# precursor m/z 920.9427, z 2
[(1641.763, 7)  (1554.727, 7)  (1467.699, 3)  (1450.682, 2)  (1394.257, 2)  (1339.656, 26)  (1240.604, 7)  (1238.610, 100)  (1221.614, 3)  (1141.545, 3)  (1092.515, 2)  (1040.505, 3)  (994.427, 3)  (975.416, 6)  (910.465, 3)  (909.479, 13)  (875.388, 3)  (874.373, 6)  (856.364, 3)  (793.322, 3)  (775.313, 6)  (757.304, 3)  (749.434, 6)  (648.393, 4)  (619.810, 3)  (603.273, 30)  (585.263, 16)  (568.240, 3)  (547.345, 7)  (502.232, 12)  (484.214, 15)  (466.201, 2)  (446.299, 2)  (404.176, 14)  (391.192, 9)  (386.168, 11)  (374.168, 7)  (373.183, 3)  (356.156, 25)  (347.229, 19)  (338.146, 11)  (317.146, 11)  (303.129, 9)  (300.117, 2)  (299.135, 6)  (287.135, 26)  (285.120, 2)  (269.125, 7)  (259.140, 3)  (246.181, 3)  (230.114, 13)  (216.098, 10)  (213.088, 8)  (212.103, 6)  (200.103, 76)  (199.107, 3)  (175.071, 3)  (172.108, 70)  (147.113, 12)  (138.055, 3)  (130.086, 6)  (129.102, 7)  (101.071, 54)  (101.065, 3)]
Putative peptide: [+57.0215]-AASSQTPTMC[+57.0215]TTTVTVK, more likely than not
Fragment ions: a1 = 101.07; y1-H2O = 129.10; y1-NH3 = 130.09; y1 = 147.11; a2 = 172.11; internal-SS = 175.07; internal-TP = 199.11; b2 = 200.10; internal-QT-H2O = 212.10; internal-SQ = 216.10; internal-QT = 230.11; y2 = 246.18; a3 = 259.14; b3-H2O = 269.13; internal-SSQ-H2O = 285.12; b3 = 287.14; internal-SQT-H2O = 299.14; internal-SSQ = 303.13; internal-SQT = 317.15; y3 = 347.23; b4-H2O = 356.16; b4 = 374.17; internal-SSQT = 404.18; y4 = 446.30; b5-H2O = 484.21; b5 = 502.23; y5 = 547.35; b6-H2O = 585.26; b6 = 603.27; y11++ = 619.81; y6 = 648.39; y7 = 749.43; y8 = 909.48; y9 = 1040.51; y10 = 1141.55; y11 = 1238.61; y12 = 1339.66; y13-NH3 = 1450.68; y13 = 1467.70; y15 = 1641.76

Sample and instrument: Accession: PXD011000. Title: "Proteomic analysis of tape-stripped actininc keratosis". Taxonomy: Homo sapiens. Peptides were generated by digestion with trypsin. How were the spectra acquired? On Q Exactive, using HCD.